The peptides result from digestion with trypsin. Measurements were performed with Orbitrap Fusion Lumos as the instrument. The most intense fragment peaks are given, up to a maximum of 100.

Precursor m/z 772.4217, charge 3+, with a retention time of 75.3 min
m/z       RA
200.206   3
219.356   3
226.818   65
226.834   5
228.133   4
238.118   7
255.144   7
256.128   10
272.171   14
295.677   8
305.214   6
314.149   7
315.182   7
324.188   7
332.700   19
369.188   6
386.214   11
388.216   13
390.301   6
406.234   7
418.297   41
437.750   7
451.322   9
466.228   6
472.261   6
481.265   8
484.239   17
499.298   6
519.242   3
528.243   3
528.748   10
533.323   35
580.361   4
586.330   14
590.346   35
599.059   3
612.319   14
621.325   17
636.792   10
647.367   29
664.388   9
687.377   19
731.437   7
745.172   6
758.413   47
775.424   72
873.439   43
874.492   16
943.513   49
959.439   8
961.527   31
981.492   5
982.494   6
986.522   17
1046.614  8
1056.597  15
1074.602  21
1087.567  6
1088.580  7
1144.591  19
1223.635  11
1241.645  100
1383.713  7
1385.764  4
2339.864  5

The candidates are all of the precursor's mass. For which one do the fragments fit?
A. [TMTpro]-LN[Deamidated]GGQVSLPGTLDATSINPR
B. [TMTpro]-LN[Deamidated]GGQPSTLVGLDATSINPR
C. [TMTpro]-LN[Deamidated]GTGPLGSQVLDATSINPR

The answer is A.

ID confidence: very high
Peaks accounted for:
272.17  y2+ +PR
386.21  y3+ +N
499.30  y4+ +I
586.33  y5+ +S
687.38  y6+ +T
758.41  y7+ +A
873.44  y8+ +D
986.52  y9+ +L
1087.57  y10+ +T
1144.59  y11+ +G
1241.65  y12+ +P
621.33  y12++
418.30  b1+ +[TMTpro]-L
533.32  b2+ +N[Deamidated]
590.35  b3+ +G
647.37  b4+ +G
775.42  b5+ +Q
874.49  b6+ +V
961.53  b7+ +S
1074.60  b8+ +L
255.14  y2-NH3+
369.19  y3-NH3+
1223.64  y12-H2O+
612.32  y12-H2O++
943.51  b7-H2O+
1056.60  b8-H2O+
390.30  a1+
1046.61  a8+
228.13  int QV
238.12  int PGT-H2O
256.13  int PGT
484.24  int PGTLD
305.21  cleaved tag